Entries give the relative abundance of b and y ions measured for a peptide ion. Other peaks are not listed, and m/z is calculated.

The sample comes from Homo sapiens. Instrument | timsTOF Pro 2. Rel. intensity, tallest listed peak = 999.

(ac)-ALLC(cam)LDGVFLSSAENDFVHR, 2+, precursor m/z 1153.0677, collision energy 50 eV
340.22(263) b3
411.25(463) y3
500.25(999) b4
884.45(221) b8
1274.61(231) y11
1318.67(799) b12

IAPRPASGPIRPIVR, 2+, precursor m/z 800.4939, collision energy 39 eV
438.28(552) b4
484.32(999) y4
640.43(131) y5
750.43(618) b8
1116.66(683) b11
1162.71(158) y11

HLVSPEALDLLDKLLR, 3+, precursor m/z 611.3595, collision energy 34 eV
401.29(999) y3
424.24(924) b8++
437.25(403) b4
529.38(447) y4
644.41(656) y5
698.41(701) y12++
741.93(328) y13++
962.49(298) b9
985.60(313) y8
1075.58(164) b10

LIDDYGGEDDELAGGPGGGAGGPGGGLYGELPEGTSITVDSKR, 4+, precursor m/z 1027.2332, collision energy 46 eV
390.25(154) y3
604.34(369) y5
620.29(184) b5
645.34(369) y12++
705.39(154) y6
1018.52(983) y20++
1063.57(154) y10
1067.04(492) y21++
1095.56(154) y22++
1124.07(753) y23++
1188.10(215) y25++
1245.12(999) y27++
1289.67(169) y12
1293.64(169) y28++
1335.56(215) b12
1386.18(154) y31++
1402.75(353) y13
1406.60(476) b13

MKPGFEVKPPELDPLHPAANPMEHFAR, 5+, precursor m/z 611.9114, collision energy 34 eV
395.20(155) b7++
530.28(155) y4
620.80(633) y11++
689.33(999) y12++
790.37(380) y6
887.42(155) y7
1072.50(155) y9
1240.59(141) y11

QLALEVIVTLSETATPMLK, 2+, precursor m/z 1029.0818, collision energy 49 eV
260.20(146) y2
313.19(268) b3
391.24(158) y3
426.27(146) b4
488.29(853) y4
555.31(695) b5
589.34(122) y5
654.38(877) b6
660.37(634) y6
761.42(682) y7
767.47(609) b7
866.53(500) b8
890.47(999) y8
977.50(707) y9
1090.58(122) y10
1191.63(670) y11
1290.70(341) y12
1403.78(256) y13
1502.85(439) y14
1631.89(317) y15

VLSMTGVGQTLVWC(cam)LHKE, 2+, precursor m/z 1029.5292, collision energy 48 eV
276.16(262) y2
300.19(562) b3
413.21(400) y3
431.23(312) b4
526.30(362) y4
589.30(125) b6
686.33(999) y5
688.37(300) b7
745.39(312) b8
872.41(737) y6
974.50(799) b10
1084.56(637) y8
1087.58(125) b11
1185.61(375) y9
1186.65(425) b12
1313.67(462) y10
1370.69(662) y11
1372.73(137) b13
1469.76(137) y12
1526.78(637) y13

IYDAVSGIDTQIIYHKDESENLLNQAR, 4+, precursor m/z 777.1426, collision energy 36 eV
488.26(999) y4
714.43(419) y6
1144.07(790) y19++
1272.64(644) y22++
1322.17(354) y23++

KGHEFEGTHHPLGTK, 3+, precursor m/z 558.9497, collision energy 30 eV
452.23(774) b4
512.24(999) b9++
515.32(513) y5
599.29(612) b5
652.38(216) y6
714.34(369) b13++
745.36(99) y13++
785.36(306) b7
886.41(387) b8
947.51(90) y9
1023.46(315) b9